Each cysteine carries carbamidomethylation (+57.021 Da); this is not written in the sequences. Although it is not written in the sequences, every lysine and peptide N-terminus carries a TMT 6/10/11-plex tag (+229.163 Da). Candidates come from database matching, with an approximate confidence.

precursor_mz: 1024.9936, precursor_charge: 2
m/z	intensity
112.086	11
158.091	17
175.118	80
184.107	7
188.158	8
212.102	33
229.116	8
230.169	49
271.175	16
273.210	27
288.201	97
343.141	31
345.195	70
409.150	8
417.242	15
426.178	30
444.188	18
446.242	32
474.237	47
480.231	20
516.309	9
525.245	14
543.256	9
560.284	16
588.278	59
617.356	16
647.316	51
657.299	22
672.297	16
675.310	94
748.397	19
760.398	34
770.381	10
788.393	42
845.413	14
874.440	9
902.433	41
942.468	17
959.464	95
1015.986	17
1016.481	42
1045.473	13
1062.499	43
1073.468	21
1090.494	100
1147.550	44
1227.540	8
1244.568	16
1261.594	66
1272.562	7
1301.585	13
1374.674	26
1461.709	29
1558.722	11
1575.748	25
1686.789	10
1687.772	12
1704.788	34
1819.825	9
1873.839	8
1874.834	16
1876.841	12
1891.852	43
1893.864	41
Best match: DENSINGMPNMTVELR (prob. 99%)
Molecular formula: C81[13C]4H142N23[15N]O30S2 | Calculated monoisotopic mass: 2047.9870 Da | Backbone bonds with an ion: 14 of 15 | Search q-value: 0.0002 | Residues whose order the peaks leave open: P9-N10
Identified fragments: 112.086 imm(R-NH3) | 158.091 y(1)-NH3 | 175.118 y(1) | 184.107 internal PN-CO | 212.102 internal PN | 229.116 internal VE | 230.169 cleaved tag | 271.175 y(2)-NH3 | 288.201 y(2) | 343.141 internal MPN | 345.195 b(1) | 417.242 y(3) | 444.188 internal PNMT | 446.242 a(2) | 474.237 b(2) | 516.309 y(4) | 543.256 internal PNMTV | 560.284 a(3) | 588.278 b(3) | 617.356 y(5) | 647.316 a(4) | 657.299 b(4)-H2O | 672.297 internal PNMTVE | 675.310 b(4) | 748.397 y(6) | 760.398 a(5) | 770.381 b(5)-H2O | 788.393 b(5) | 845.413 y(7)-NH3 | 874.440 a(6) | 902.433 b(6) | 942.468 y(8)-NH3 | 959.464 b(7) | 1015.986 parent-H2O^2 | 1016.481 parent-NH3^2 | 1062.499 a(8) | 1073.468 b(8)-NH3 | 1090.494 b(8) | 1147.550 y(10) | 1244.568 y(11)-NH3 | 1261.594 y(11) | 1301.585 b(10) | 1374.674 y(12) | 1461.709 y(13) | 1558.722 y(14)-NH3 | 1575.748 y(14) | 1686.789 y(15)-H2O | 1687.772 y(15)-NH3 | 1704.788 y(15)

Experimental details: The proteins had been digested by trypsin. The experiment used HCD for fragmentation.